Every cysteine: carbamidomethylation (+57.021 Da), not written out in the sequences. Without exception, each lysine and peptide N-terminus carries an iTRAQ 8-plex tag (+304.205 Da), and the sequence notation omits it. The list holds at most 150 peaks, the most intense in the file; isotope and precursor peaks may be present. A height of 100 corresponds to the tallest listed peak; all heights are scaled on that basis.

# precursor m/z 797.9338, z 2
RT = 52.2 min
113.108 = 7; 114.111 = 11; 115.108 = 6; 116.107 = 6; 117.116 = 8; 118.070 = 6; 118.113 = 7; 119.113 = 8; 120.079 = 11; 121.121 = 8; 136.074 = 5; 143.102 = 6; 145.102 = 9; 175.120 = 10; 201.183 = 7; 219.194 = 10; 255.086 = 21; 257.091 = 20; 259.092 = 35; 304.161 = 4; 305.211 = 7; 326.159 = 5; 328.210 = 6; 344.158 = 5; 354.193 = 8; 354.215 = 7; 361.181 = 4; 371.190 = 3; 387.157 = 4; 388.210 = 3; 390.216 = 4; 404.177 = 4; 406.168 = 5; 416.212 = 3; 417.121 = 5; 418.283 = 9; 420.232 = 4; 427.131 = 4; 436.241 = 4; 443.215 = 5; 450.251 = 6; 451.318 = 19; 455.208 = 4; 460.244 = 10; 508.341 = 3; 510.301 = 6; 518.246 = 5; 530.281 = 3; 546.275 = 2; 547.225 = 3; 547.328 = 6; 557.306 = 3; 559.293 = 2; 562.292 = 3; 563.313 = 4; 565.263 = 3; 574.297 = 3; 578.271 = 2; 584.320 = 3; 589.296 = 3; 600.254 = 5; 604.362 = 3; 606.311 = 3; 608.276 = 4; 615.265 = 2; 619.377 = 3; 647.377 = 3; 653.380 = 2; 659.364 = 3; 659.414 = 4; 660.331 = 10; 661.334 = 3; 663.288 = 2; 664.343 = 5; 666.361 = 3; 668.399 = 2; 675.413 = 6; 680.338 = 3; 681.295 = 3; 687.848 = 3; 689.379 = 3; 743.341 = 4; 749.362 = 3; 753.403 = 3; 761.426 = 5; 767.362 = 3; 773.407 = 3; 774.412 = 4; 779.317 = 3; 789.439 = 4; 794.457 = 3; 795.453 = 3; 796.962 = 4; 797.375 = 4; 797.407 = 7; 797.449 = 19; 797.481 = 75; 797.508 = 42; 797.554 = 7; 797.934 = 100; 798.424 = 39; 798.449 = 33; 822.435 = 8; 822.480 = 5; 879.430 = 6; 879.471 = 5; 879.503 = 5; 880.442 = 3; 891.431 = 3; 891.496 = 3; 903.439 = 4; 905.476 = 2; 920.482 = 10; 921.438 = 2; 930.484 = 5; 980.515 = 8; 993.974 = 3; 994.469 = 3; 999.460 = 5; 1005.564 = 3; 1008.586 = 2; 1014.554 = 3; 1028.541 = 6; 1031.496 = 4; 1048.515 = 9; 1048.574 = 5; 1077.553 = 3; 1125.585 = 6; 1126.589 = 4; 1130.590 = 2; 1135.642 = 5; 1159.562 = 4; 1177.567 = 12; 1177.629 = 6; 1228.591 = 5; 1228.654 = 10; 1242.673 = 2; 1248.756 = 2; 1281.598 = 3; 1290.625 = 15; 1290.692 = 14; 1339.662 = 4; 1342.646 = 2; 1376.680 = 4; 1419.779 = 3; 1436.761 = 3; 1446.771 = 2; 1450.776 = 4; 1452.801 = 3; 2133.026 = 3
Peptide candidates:
- LEQFLAEVGER, 0.99
Molecular formula: C64[13C]7H115N18[15N]O22 | Monoisotopic mass: 1593.8669 Da | Share of listed intensity explained: 16% | Bonds covered: 9 of 10
Identified fragments:
tag reporter: 113.108
tag reporter: 114.111
tag reporter: 115.108
tag reporter: 116.107
tag reporter: 117.116
tag reporter: 118.113
tag reporter: 119.113
tag reporter: 121.121
y1: 175.120
y2: 304.161
whole tag: 305.211
y3-NH3: 344.158
y3: 361.181
y4: 460.244
y5: 589.296
y6: 660.331
y6 M+1: 661.334
y7: 773.407
parent-NH3²⁺: 789.439
b4: 822.480
y8-NH3: 903.439
y8: 920.482
y9-NH3: 1031.496
b7: 1135.642
y10-H2O: 1159.562
y10: 1177.567

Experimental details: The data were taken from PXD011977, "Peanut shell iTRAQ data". Sampled organism(s): Arachis hypogaea. The sample: run type: fraction series; material: shell; extract: high-pH reversed-phase peptide fraction; itraq channels: mixed treatment conditions. The digestion used trypsin. MS used: TripleTOF 5600.